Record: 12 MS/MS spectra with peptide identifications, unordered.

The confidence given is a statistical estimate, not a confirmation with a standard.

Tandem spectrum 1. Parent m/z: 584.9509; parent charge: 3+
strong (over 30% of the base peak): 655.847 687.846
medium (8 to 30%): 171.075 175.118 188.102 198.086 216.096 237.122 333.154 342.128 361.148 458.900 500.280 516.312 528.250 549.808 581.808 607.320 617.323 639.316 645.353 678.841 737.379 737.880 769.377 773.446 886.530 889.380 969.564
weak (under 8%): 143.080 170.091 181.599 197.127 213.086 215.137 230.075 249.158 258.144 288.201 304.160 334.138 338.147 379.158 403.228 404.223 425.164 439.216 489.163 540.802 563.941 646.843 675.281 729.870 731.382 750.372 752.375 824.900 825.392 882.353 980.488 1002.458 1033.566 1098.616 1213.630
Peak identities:
175.118 → y1 +R
304.160 → y2 +E
403.228 → y3 +V
516.312 → y4 +L
645.353 → y5 +E
773.446 → y6 +K
886.530 → y7 +L
1033.566 → y8 +M(+15.99)
581.808 → y9++ +E
639.316 → y10++ +D
687.846 → y11++ +P
458.900 → y11+++
769.377 → y12++ +Y
216.096 → b2 +NT
379.158 → b3 +Y
969.564 → y8-CH4SO
1098.616 → y9-CH4SO
549.808 → y9-CH4SO++
1213.630 → y10-CH4SO
607.320 → y10-CH4SO++
655.847 → y11-CH4SO++
678.841 → y11-H2O++
737.379 → y12-CH4SO++
198.086 → b2-H2O
361.148 → b3-H2O
188.102 → a2
213.086 → PD internal
258.144 → KE internal
342.128 → PDE internal
489.163 → PDEM(+15.99) internal
737.880 → y12-CH4SO++ M+1
Candidate: NTYPDEM(+15.99)LKELVER
Reliability: secure
Mods: oxidation on M7
Molecular formula: C75H121N19O27S
Residues the ladder does not order: N1-T2

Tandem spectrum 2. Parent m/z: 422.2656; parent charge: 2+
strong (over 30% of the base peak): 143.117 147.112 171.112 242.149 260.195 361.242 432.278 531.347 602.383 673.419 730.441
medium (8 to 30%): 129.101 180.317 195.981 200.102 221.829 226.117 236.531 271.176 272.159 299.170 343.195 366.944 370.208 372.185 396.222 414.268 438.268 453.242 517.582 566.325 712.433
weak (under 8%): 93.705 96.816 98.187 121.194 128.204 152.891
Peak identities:
147.112 → y1 +K
260.195 → y2 +L
361.242 → y3 +T
432.278 → y4 +A
531.347 → y5 +V
602.383 → y6 +A
673.419 → y7 +A
730.441 → y8 +G
171.112 → b2 +LG
242.149 → b3 +A
129.101 → y1-H2O
414.268 → y4-H2O
712.433 → y8-H2O
566.325 → b7-H2O
143.117 → a2
200.102 → GAA internal
272.159 → VAT internal
299.170 → GAAV internal
343.195 → AVAT internal
Candidate: LGAAVATLK
Reliability: secure
Mods: none
Molecular formula: C38H70N10O11
Residues the ladder does not order: none

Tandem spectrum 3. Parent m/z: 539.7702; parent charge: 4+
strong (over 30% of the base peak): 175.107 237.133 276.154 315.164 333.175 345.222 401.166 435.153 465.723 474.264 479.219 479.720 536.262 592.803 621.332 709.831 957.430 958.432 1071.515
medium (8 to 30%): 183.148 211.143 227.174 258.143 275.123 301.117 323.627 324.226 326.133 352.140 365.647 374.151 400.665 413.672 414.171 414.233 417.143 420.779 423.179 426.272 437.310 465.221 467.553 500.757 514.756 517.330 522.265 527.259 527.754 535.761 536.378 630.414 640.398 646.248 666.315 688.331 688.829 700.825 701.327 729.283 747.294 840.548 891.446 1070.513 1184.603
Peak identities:
345.222 → y3 +GIR
474.264 → y4 +E
621.332 → y5 +F
237.133 → b2 +VH
891.446 → b8
514.756 → b9++ +H
465.221 → b4-H2O
666.315 → b12-H2O++
709.831 → b13-H2O++
Candidate: VHVM(+15.99)SHALHYGTSVFEGIR
Reliability: probable
Mods: oxidation on M4
Molecular formula: C96H146N28O27S
Residues the ladder does not order: V1-H2, V3-L8, Y10-V14, G17-R19

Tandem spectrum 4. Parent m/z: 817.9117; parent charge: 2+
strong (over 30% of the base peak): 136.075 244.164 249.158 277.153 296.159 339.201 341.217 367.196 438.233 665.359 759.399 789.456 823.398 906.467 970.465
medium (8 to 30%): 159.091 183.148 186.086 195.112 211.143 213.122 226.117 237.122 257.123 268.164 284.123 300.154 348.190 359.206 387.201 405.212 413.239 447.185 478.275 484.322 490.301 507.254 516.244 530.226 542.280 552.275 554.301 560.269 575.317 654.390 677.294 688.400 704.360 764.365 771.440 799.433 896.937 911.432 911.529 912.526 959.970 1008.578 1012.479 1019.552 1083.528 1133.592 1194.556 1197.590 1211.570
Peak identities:
554.301 → y4
823.398 → y7 +PGD
970.465 → y8 +F
542.280 → y9++ +I
1197.590 → y10 +N
296.159 → b3 +(-17.03)-QLA
367.196 → b4 +A
438.233 → b5 +A
552.275 → b6 +N
665.359 → b7 +I
277.153 → y2-NH3
490.301 → y4-CH4SO
759.399 → y7-CH4SO
906.467 → y8-CH4SO
1019.552 → y9-CH4SO
1133.592 → y10-CH4SO
268.164 → a3
339.201 → a4
257.123 → AAN internal
530.226 → PGDM(+15.99)L internal
677.294 → PGDM(+15.99)LF internal
Candidate: (-17.03)-QLAAANIFPGDM(+15.99)LFK
Reliability: secure
Mods: cyclisation to pyroglutamate on the N-terminus and oxidation on M12
Molecular formula: C76H115N17O21S
Residues the ladder does not order: Q1-A3, P9-D11, M12-K15

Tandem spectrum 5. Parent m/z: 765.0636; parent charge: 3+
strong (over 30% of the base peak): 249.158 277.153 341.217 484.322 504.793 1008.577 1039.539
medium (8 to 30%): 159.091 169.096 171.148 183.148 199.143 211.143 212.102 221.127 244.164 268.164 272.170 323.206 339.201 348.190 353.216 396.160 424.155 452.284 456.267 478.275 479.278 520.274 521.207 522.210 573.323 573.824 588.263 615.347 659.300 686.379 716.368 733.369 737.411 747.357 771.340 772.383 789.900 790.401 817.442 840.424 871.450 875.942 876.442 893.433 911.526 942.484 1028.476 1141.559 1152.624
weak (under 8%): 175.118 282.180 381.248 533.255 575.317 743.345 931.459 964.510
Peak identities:
588.263 → y4
659.300 → y5 +A
772.383 → y6 +L
871.450 → y7 +V
942.484 → y8 +A
1039.539 → y9 +P
520.274 → y9++
1152.624 → y10 +I
199.143 → b2 +VV
1028.476 → b11
1141.559 → b12 +I
733.369 → y13-NH3++
282.180 → b3-H2O
353.216 → b4-H2O
171.148 → a2
268.164 → PAV internal
348.190 → LAY internal
381.248 → GIIP internal
452.284 → PAVLA internal
615.347 → PAVLAY internal
Candidate: VVTAPTNGAC(+57.02)GIIPAVLAYYDK
Reliability: probable
Mods: carbamidomethylation on C10
Molecular formula: C104H165N25O31S
Residues the ladder does not order: T3-G11, Y19-K22

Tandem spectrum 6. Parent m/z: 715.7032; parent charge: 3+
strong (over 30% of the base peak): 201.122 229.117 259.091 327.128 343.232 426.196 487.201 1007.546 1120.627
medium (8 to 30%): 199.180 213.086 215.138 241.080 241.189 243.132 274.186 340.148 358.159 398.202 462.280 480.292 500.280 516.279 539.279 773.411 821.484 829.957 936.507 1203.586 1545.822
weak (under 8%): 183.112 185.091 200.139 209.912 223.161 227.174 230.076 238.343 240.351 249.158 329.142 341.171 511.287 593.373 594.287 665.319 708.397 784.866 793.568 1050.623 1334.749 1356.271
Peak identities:
343.232 → y3 +PVK
480.292 → y4 +H
593.373 → y5 +I
708.397 → y6 +D
821.484 → y7 +L
936.507 → y8 +D
1007.546 → y9 +A
1120.627 → y10 +I
1545.822 → y14
773.411 → y14++
829.957 → y15++ +I
229.117 → b2 +DL
358.159 → b3 +E
487.201 → b4 +E
462.280 → y4-H2O
340.148 → b3-H2O
201.122 → a2
185.091 → PD-CO internal
213.086 → PD internal
215.138 → LE-CO internal
230.076 → DN internal
241.080 → EE-H2O internal
243.132 → LE internal
259.091 → EE internal
327.128 → PDN internal
329.142 → DNV internal
426.196 → PDNV internal
539.279 → PDNVI internal
Candidate: DLEEIPDNVIADLDIHPVK
Reliability: secure
Mods: none
Molecular formula: C95H153N23O33
Residues the ladder does not order: D1-L2, P6-V9, P17-K19

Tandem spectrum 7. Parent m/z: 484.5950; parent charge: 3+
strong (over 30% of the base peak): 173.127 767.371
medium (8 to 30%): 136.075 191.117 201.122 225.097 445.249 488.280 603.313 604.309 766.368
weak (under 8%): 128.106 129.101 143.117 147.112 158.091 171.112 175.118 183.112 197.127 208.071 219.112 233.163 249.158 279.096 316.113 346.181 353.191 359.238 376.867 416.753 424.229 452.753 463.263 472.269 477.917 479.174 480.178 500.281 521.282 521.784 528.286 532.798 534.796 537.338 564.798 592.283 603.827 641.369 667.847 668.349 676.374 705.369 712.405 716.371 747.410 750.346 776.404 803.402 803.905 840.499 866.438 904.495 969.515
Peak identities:
175.118 → y1 +R
346.181 → y3 +NG
445.249 → y4 +V
592.283 → y5 +M(+15.99)
705.369 → y6 +I
353.191 → y6++
776.404 → y7 +A
904.495 → y8 +K
452.753 → y8++
521.282 → y9++ +H
564.798 → y10++ +S
376.867 → y10+++
676.374 → b6
747.410 → b7 +A
158.091 → y1-NH3
528.286 → y5-CH4SO
641.369 → y6-CH4SO
712.405 → y7-CH4SO
840.499 → y8-CH4SO
532.798 → y10-CH4SO++
197.127 → a2
463.263 → precursor-CH4SO+++
521.784 → y9++ M+1
Candidate: (-17.03)-QLVSHKAIM(+15.99)VNGR
Reliability: probable
Mods: cyclisation to pyroglutamate on the N-terminus and oxidation on M9
Molecular formula: C62H106N20O18S
Residues the ladder does not order: Q1-V3, N11-G12

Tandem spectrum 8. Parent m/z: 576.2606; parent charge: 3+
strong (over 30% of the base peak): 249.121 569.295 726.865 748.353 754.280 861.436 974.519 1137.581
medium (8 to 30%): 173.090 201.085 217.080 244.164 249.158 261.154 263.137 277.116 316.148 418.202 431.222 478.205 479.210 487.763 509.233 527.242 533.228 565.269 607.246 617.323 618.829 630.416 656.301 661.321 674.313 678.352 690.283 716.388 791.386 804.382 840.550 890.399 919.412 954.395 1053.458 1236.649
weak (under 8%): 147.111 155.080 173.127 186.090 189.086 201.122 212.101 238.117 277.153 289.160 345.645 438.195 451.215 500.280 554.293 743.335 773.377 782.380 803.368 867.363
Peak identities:
147.111 → y1 +K
261.154 → y2 +N
478.205 → y4 +GC(+57.02)
607.246 → y5 +E
754.280 → y6 +M(+15.99)
867.363 → y7 +I
954.395 → y8 +S
1053.458 → y9 +V
201.085 → b2 +AE
527.242 → b6
674.313 → b7 +F
773.377 → b8 +V
690.283 → y6-CH4SO
803.368 → y7-CH4SO
890.399 → y8-CH4SO
438.195 → b5-H2O
509.233 → b6-H2O
656.301 → b7-H2O
173.090 → a2
Candidate: AEGPTAFVSIM(+15.99)EGC(+57.02)NK
Reliability: secure
Mods: oxidation on M11 and carbamidomethylation on C14
Molecular formula: C72H115N19O26S2
Residues the ladder does not order: A1-E2, G3-A6, G13-C14

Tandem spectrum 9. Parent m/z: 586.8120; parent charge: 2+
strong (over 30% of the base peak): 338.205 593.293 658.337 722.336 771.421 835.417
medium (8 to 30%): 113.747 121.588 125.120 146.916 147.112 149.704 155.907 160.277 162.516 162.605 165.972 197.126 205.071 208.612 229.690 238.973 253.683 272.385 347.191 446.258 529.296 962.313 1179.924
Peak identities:
147.112 → y1 +K
347.191 → y3 +AE
446.258 → y4 +V
593.293 → y5 +M(+15.99)
722.336 → y6 +E
835.417 → y7 +L
338.205 → b3 +(-17.03)-QII
529.296 → y5-CH4SO
658.337 → y6-CH4SO
771.421 → y7-CH4SO
197.126 → a2
Candidate: (-17.03)-QIILEM(+15.99)VAEK
Reliability: secure
Mods: cyclisation to pyroglutamate on the N-terminus and oxidation on M6
Molecular formula: C52H89N11O17S
Residues the ladder does not order: Q1-I3, A8-E9

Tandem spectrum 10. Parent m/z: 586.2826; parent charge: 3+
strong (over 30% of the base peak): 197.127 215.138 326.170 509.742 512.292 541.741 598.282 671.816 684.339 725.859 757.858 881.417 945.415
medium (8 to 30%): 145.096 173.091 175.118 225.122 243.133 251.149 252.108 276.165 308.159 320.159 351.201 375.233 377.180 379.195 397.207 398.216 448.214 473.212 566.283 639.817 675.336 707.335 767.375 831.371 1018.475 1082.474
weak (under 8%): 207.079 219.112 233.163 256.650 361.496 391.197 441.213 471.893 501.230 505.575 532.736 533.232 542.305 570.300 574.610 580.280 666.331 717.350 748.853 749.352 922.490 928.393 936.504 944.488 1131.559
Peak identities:
175.118 → y1 +R
276.165 → y2 +T
375.233 → y3 +V
512.292 → y4 +H
256.650 → y4++
684.339 → y6 +GD
831.371 → y7 +M(+15.99)
945.415 → y8 +N
473.212 → y8++
1082.474 → y9 +H
541.741 → y9++
598.282 → y10++ +L
671.816 → y11++ +F
707.335 → y12++ +A
471.893 → y12+++
757.858 → y13++ +T
505.575 → y13+++
243.133 → b2 +EL
666.331 → y6-H2O
767.375 → y7-CH4SO
881.417 → y8-CH4SO
928.393 → y8-NH3
441.213 → y8-CH4SO++
1018.475 → y9-CH4SO
509.742 → y9-CH4SO++
532.736 → y9-H2O++
533.232 → y9-NH3++
1131.559 → y10-CH4SO
566.283 → y10-CH4SO++
639.817 → y11-CH4SO++
675.336 → y12-CH4SO++
725.859 → y13-CH4SO++
748.853 → y13-H2O++
749.352 → y13-NH3++
225.122 → b2-H2O
326.170 → b3-H2O
397.207 → b4-H2O
215.138 → a2
580.280 → precursor-H2O+++
145.096 → TA-CO internal
173.091 → TA internal
219.112 → AF internal
251.149 → LH internal
252.108 → HN internal
320.159 → TAF internal
398.216 → FLH internal
Candidate: ELTAFLHNM(+15.99)GDHVTR
Reliability: secure
Mods: oxidation on M9
Molecular formula: C75H117N23O24S
Residues the ladder does not order: E1-L2, G10-D11

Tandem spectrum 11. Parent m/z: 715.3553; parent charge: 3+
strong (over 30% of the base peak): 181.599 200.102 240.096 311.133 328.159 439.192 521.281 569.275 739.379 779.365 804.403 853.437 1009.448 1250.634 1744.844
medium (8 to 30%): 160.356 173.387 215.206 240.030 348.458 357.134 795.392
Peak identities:
521.281 → y4
779.365 → y6 +EE
1009.448 → y8 +TE
569.275 → y9++ +K
1250.634 → y10 +L
739.379 → y12++ +QV
853.437 → y14++ +VE
240.096 → b2 +(-17.03)-QQ
311.133 → b3 +A
439.192 → b4 +Q
795.392 → y13-NH3++
200.102 → QA internal
328.159 → QAQ internal
Candidate: (-17.03)-QQAQVEQVLKTEEEQFAR
Reliability: secure
Mods: cyclisation to pyroglutamate on the N-terminus
Molecular formula: C92H146N26O33
Residues the ladder does not order: Q1-Q2, V5-E6, Q7-V8, T11-E12, Q15-R18

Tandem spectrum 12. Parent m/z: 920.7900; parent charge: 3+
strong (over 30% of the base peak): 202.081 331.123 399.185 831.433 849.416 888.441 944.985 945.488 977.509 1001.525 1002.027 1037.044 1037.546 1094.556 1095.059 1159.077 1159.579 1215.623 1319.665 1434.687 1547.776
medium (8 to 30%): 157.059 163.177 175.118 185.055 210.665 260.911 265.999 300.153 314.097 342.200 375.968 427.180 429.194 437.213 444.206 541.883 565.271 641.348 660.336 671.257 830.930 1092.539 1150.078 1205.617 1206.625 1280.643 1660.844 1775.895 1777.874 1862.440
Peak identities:
175.118 → y1 +R
437.213 → y3 +FD
565.271 → y4 +Q
849.416 → y7 +GNI
977.509 → y8 +K
1092.539 → y9 +D
1205.617 → y10 +L
1319.665 → y11 +N
660.336 → y11++
1434.687 → y12 +D
1547.776 → y13 +L
1660.844 → y14 +L
830.930 → y14++
1775.895 → y15 +D
888.441 → y15++
944.985 → y16++ +L
1001.525 → y17++ +L
1037.044 → y18++ +A
1094.556 → y19++ +D
1159.077 → y20++ +E
1215.623 → y21++ +L
202.081 → b2 +SN
331.123 → b3 +E
444.206 → b4 +L
1150.078 → y20-H2O++
1206.625 → y21-H2O++
185.055 → b2-NH3
314.097 → b3-NH3
427.180 → b4-NH3
671.257 → b6-NH3
300.153 → DAL internal
342.200 → LLD internal
429.194 → LEDA internal
831.433 → y14++ M+1
945.488 → y16++ M+1
1002.027 → y17++ M+1
1037.546 → y18++ M+1
1095.059 → y19++ M+1
1159.579 → y20++ M+1
Candidate: SNELEDALLDLLDNLDKGNIQFDR
Reliability: secure
Mods: none
Molecular formula: C118H190N32O44
Residues the ladder does not order: S1-N2, G18-I20, F22-D23

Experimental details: The protease used was trypsin. Tandem mass spectra were obtained on Orbitrap Fusion Lumos by means of HCD fragmentation.